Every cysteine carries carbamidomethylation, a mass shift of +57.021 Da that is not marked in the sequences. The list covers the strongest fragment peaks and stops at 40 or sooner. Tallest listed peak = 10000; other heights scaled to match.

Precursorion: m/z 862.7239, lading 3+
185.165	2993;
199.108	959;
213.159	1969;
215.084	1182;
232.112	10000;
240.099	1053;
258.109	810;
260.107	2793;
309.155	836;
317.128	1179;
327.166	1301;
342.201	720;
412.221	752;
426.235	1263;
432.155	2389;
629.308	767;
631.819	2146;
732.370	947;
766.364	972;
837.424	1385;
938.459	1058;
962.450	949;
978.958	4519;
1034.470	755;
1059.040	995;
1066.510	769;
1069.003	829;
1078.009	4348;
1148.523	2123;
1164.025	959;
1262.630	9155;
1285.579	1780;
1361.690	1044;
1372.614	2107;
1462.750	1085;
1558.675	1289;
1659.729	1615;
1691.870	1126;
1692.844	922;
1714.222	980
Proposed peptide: CVGDPTPTVTWSHGETELNESNR
Chance of being right: 0.99
Runners-up: none
Modifications: only the fixed ones
Error: +1.8 ppm
Matched intensity: 52%
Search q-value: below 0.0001
Order not fixed by the main ion series: C1-V2, P5-T6, P7-V9, G14-E15, T16-E17, L18-R23
Fragment assignments:
232.112  a2
978.958  y17²⁺
1078.009  y19²⁺
260.107  b2
432.155  b4
1148.523  y10
1372.614  y12
1285.579  y11
1659.729  y14
1558.675  y13
317.128  b3
199.108  int PT
1164.025  y21²⁺
962.450  y8
732.370  y6
1069.003  y19-H2O²⁺
Probably mixed in: IVEQPTQVTQTVPVQTAHYYQR (3+, m/z 862.78): b2 213.159, b3 342.201, y4 629.308, y5 766.364, y8 1066.510, y10 1262.630, y11 1361.690, y12 1462.750

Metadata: Sampled organism(s): Drosophila melanogaster. Sample conditions: material: flight muscle. Protease: trypsin. Acquisition details: instrument Q Exactive HF, fragmentation HCD.